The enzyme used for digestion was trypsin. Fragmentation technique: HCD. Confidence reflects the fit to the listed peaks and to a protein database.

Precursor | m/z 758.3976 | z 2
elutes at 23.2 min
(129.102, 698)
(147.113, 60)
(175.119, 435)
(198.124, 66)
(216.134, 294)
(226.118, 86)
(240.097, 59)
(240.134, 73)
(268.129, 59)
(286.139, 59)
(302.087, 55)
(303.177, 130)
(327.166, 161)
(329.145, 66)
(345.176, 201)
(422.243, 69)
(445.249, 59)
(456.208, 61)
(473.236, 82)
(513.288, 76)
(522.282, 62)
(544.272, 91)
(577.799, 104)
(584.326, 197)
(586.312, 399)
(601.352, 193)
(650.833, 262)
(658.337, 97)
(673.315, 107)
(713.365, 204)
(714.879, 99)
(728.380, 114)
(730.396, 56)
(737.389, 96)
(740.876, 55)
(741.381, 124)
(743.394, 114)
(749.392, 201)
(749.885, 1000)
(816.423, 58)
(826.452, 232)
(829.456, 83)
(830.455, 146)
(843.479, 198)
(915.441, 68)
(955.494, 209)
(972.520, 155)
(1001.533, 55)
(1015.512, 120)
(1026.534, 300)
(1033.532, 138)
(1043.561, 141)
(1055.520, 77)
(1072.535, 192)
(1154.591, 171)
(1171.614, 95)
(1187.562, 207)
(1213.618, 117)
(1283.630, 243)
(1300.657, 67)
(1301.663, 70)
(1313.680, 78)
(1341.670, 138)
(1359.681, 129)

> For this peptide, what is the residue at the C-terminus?
Arginine (R).

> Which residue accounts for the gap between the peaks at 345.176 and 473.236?
The difference is 128.060, which corresponds to glutamine (Q), residue mass 128.059.

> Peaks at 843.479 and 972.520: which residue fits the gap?
It works out to 129.041, which fits glutamate (E) (residue mass 129.043).

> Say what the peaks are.
175.119 is y1; 198.124 is b2-H2O; 216.134 is b2; 303.177 is y2; 327.166 is b3-H2O; 329.145 is internal-EQA; 345.176 is b3; 422.243 is y7++; 456.208 is b4-NH3; 473.236 is b4; 513.288 is y4-NH3; 522.282 is y9++; 544.272 is b5; 577.799 is y10-NH3++; 584.326 is y5-NH3; 586.312 is y10++; 601.352 is y5; 650.833 is y11++; 673.315 is b6; 713.365 is y6-NH3; 714.879 is y12++; 730.396 is y6; 749.392 is precursor-H2O++; 749.885 is precursor-NH3++; 826.452 is y7-NH3; 843.479 is y7; 915.441 is b8; 955.494 is y8-NH3; 972.520 is y8; 1026.534 is y9-NH3; 1043.561 is y9; 1154.591 is y10-NH3; 1171.614 is y10; 1213.618 is b11; 1283.630 is y11-NH3; 1300.657 is y11; 1301.663 is y11 iso1; 1313.680 is a12; 1341.670 is b12

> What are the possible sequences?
{"SKEQAELEAARQR": "confident, 99%"}

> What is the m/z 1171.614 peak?
The ion at m/z 1171.614 is y10, corresponding to the last 10 residues (QAELEAARQR), charge 1+.

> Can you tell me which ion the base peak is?
The ion at m/z 749.885 is precursor-NH3++, corresponding to the whole peptide after loss of ammonia.

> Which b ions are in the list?
b2, b3, b4, b5, b6, b8, b11 and b12.